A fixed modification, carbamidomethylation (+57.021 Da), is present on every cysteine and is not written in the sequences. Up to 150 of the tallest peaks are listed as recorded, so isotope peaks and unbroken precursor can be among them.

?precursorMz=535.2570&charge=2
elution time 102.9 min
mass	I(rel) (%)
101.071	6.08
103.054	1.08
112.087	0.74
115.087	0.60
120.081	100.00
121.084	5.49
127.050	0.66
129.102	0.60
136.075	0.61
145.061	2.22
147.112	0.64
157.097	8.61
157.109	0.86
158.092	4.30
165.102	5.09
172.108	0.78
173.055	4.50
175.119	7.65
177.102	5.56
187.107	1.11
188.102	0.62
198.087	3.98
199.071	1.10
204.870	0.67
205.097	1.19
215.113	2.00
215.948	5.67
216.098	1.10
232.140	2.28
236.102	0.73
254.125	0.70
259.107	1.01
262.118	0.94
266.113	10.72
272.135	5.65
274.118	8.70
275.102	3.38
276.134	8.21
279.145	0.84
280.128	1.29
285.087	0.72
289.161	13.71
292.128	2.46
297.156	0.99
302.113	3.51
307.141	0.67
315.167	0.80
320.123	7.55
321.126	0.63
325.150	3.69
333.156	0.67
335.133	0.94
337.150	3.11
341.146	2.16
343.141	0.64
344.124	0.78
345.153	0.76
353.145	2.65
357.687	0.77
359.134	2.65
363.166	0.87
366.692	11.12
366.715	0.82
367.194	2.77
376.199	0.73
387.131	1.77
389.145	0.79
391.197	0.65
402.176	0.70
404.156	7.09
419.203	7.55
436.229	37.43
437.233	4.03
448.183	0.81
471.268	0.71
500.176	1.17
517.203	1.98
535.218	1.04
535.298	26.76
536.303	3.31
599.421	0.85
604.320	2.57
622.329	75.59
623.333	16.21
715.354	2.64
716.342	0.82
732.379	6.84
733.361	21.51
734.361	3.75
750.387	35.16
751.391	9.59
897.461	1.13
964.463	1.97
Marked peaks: y1 +R 175.119 | y2 +G 232.140 | y3 +G 289.161 | y4 +F 436.229 | y6 +SV 622.329 | y7 +Q 750.387 | y8 +F 897.461 | b2 +DG 173.055 | b3 +F 320.123 | b4 +Q 448.183 | y1-H2O 157.109 | y1-NH3 158.092 | y2-NH3 215.113 | y3-NH3 272.135 | y4-NH3 419.203 | y6-H2O 604.320 | y7-H2O 732.379 | y7-NH3 733.361 | y7-H2O²⁺ 366.692 | b3-H2O 302.113 | b5-H2O 517.203 | a2 145.061 | a3 292.128 | internal GF-CO 177.102 | internal SV 187.107 | internal QS-CO 188.102 | internal QS-H2O 198.087 | internal GF 205.097 | internal QS 216.098 | internal FGG 262.118 | internal FQ 276.134 | internal QSV-H2O 297.156 | internal QSV 315.167 | internal GFQ 333.156 | internal FQS-H2O 345.153 | internal FQS 363.166 | internal SVFG 391.197 | Q immonium 101.071 | R-NH3 immonium 112.087 | F immonium 120.081 | F immonium iso1 121.084 | b3 iso1 321.126 | y7-H2O²⁺ iso1 367.194 | y4 iso1 437.233 | y6 iso1 623.333 | y7-NH3 iso1 734.361 | y7 iso1 751.391
Best candidate: DGFQSVFGGR, 99%
PTMs: none | Chemical formula: C47H68N14O15 | Matched intensity: 78% | Bonds covered: 7 of 9 | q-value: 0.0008 | Observed mass: 1068.499 Da

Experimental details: Sample details: organism: microbial mat metagenome (Epsilon- and Gammaproteobacteria); material: filamentous microbial biofilm; setting: shallow-water marine gas vent, about 3 m depth; extract: total protein, Laemmli buffer and urea, in-gel trypsin digest; method: label-free nanoLC-MS/MS, C18, Q Exactive HF, data-dependent acquisition. Proteolytic enzyme: trypsin.